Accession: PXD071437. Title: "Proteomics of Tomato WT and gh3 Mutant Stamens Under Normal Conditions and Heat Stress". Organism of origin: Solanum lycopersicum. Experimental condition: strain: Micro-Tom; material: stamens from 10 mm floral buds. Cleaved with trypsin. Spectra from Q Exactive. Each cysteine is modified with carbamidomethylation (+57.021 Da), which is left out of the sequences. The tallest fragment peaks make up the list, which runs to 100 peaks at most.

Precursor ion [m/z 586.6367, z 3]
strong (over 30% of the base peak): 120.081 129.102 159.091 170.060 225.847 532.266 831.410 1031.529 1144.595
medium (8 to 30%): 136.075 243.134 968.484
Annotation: {"imm. W": 159.091, "y4": 532.266, "y7": 831.410, "y9": 1031.529, "y10": 1144.595, "imm. Y": 136.075, "int. IE": 243.134}
Proposed sequence: WGGAIELSILADHYGR, probability 90%
Mods: none
Elemental formula: C80H120N22O23
Error: -0.8 ppm
Source protein: Ubiquitin thioesterase OTU (LOC101248409, A0A3Q7HFD0)
Observed mass: 1756.888 Da